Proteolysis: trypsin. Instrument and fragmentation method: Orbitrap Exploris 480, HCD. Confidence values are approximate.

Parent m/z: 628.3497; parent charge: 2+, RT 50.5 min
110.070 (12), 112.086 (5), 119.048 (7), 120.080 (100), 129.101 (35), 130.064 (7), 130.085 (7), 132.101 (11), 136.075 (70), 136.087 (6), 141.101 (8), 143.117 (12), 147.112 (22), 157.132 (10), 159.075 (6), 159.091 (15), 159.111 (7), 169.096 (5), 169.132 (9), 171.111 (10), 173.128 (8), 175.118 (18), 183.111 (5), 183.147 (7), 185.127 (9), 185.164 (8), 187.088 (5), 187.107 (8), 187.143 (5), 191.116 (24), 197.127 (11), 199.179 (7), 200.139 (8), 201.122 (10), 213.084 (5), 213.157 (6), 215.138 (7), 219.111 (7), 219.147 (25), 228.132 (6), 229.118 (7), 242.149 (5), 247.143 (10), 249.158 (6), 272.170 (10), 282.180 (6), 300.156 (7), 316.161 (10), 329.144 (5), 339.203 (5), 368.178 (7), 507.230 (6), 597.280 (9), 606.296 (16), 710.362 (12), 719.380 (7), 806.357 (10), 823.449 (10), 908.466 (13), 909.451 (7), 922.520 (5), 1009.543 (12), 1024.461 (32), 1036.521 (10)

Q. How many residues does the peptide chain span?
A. Residues: 11.

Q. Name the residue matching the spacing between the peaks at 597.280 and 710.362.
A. The gap comes to 113.082. The residue that fits is leucine or isoleucine (L/I), residue mass 113.084.

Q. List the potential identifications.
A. VFSVLLSDFTK - 0.99

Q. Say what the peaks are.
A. 147.112 y1 | 597.280 y5 | 710.362 y6 | 823.449 y7 | 922.520 y8 | 1009.543 y9 | 247.143 b2 | 129.101 y1-H2O | 130.085 y1-NH3 | 316.161 b3-H2O | 219.147 a2 | 120.080 immonium F